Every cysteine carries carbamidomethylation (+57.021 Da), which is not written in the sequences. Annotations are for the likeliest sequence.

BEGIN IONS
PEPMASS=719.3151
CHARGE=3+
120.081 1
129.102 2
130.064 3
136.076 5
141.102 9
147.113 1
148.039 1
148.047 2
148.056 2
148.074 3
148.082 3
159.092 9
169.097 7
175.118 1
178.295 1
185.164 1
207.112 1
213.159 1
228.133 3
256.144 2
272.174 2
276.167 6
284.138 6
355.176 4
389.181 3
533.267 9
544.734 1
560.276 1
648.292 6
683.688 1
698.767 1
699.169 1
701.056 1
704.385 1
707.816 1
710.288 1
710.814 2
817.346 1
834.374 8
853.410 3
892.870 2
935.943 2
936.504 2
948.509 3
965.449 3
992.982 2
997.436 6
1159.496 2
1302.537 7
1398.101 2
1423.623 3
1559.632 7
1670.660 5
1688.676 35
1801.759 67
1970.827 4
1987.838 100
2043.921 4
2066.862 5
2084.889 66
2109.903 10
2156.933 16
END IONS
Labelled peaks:
m/z 136.076: immonium Y
m/z 141.102: a2
m/z 159.092: immonium W
m/z 169.097: b2
m/z 175.118: y1
m/z 256.144: internal-PW-28
m/z 276.167: y2
m/z 284.138: internal-PW
m/z 355.176: b3
m/z 533.267: y4
m/z 648.292: y5
m/z 817.346: y6-17
m/z 834.374: y6
m/z 892.870: y14-17^2+
m/z 997.436: y7
m/z 1159.496: b10
m/z 1302.537: y10
m/z 1559.632: y12
m/z 1670.660: y13-18
m/z 1688.676: y13
m/z 1801.759: y14
m/z 1970.827: y15-17
m/z 1987.838: y15
m/z 2066.862: y16-18
m/z 2084.889: y16
Candidate: APWIEQEGPEYWDQETR + a sodium ion in place of a proton (+21.982 Da) (site open)
How sure: 0.90
Competing matches: none
Protein: HLA class I histocompatibility antigen, A alpha chain (HLA-A, P04439)
Taxon: Homo sapiens
Precursor neutral mass: 2154.923 Da

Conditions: This sample is of Homo sapiens origin. Experimental condition: strain: Jurkat T cells with Raji B cells; material: cell lysate; extract: Strep-Tactin affinity purification of PD-1 complexes. The protease used was trypsin. Analysis was carried out on Orbitrap Fusion Lumos. The peak lists were processed by MaxQuant, which moves fragments of known charge to their 1+ m/z.